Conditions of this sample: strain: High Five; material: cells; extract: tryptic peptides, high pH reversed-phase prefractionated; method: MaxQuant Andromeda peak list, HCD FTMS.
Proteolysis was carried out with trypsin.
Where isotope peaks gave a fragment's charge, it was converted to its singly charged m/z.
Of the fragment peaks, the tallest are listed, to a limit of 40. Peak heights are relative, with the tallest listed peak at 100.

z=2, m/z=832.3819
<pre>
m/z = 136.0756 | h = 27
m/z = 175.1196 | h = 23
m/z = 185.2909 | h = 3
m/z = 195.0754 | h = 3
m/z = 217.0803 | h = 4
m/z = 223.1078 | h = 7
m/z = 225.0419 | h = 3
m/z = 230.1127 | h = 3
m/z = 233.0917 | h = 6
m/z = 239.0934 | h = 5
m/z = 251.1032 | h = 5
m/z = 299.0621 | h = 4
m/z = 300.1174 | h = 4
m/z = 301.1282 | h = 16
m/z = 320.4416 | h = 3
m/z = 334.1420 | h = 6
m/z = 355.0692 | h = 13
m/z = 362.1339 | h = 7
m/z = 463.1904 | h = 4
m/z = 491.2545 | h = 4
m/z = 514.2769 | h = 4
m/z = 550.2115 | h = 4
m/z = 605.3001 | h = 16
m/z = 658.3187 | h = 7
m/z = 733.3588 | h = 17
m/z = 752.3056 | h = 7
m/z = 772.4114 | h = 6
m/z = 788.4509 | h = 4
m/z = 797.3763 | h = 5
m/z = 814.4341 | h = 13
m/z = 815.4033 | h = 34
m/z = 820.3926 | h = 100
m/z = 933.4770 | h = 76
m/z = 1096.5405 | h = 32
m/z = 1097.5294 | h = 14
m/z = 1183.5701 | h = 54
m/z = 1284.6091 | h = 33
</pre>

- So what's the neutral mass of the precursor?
  From (m/z − 1.00728) × 2 we get 1662.749 Da.

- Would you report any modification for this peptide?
  The answer is no.

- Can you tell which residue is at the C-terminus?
  Arginine (R).

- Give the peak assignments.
  imm Y = 136.08; y1+ = 175.12; int SE = 217.08; a2+ = 223.11; b2-H2O+ = 233.09; b2+ = 251.10; b3-H2O+ = 362.13; y4+ = 491.25; b5-H2O+ = 550.21; y5+ = 605.30; y6+ = 733.36; y7+ = 820.39; y8+ = 933.48; y9+ = 1096.54; y10+ = 1183.57; y11+ = 1284.61

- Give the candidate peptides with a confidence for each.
  YSETSYLSQNTSQR
Estimated probability: 99%
Alternative assignments: none